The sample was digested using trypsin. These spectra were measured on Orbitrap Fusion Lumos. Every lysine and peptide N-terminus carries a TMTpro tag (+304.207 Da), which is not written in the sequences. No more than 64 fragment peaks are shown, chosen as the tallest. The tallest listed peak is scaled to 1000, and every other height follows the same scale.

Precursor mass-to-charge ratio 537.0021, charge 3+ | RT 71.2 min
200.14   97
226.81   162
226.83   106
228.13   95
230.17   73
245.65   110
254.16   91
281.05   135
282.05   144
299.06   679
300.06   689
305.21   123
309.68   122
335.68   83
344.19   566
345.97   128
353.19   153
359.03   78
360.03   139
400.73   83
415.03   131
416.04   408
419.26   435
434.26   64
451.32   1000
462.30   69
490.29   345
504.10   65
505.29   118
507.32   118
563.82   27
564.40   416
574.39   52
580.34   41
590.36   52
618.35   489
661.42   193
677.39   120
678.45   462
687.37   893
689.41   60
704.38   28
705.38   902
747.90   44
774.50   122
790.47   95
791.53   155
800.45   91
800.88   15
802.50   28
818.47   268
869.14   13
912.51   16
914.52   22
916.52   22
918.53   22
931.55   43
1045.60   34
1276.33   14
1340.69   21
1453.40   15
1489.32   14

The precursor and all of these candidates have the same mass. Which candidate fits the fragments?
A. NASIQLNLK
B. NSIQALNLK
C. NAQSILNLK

Best fit: C
For the b and y ions, the match counts are 9 for A, 8 for B and 11 for C.

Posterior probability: 99%
Fragment ions: {"internal-LN-CO": 200.14, "internal-LN": 228.13, "tag ion": 305.21, "b1": 419.26, "y1": 451.32, "a2": 462.30, "b2": 490.29, "y2": 564.40, "a3": 590.36, "b3": 618.35, "y3-NH3": 661.42, "a4": 677.39, "y3": 678.45, "b4-H2O": 687.37, "b4": 705.38, "y4-NH3": 774.50, "a5": 790.47, "y4": 791.53, "b5-H2O": 800.45, "b5": 818.47, "b6-NH3": 914.52, "b6": 931.55, "b7": 1045.60}